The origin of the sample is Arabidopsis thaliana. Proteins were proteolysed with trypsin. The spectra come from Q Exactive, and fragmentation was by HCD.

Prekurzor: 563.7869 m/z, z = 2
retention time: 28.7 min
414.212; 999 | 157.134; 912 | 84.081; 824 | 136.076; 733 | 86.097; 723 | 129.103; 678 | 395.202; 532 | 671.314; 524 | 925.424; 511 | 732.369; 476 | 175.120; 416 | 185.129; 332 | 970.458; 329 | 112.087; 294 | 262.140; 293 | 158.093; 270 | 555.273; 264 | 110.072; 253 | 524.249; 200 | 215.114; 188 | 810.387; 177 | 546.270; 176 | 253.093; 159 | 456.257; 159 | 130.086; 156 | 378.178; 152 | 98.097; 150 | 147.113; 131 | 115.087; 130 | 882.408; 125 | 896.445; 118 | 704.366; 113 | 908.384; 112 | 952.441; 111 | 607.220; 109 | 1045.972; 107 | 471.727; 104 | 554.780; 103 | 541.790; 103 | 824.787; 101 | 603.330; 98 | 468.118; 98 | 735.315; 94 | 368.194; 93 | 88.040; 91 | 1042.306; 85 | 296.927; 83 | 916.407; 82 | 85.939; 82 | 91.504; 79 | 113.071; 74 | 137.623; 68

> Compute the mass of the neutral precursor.
1125.559 Da, i.e. (m/z − 1.00728) × 2.

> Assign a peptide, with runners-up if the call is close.
1. ALDRFEYGR | very high, 99%

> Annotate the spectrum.
imm L/I: 86.097
imm D: 88.040
imm R-NH3: 112.087
imm Y: 136.076
a2: 157.134
y1-NH3: 158.093
y1: 175.120
b2: 185.129
y2-NH3: 215.114
y3-NH3: 378.178
y3: 395.202
y6^2+: 414.212
b4: 456.257
y7^2+: 471.727
y4: 524.249
precursor-H2O^2+: 554.780
precursor-NH3^2+: 555.273
b5: 603.330
y5: 671.314
b6: 732.369
y6-NH3: 810.387
y7-NH3: 925.424

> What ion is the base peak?
The signal at m/z 414.212 corresponds to y6^2+, namely the last 6 residues (RFEYGR), charge 2+.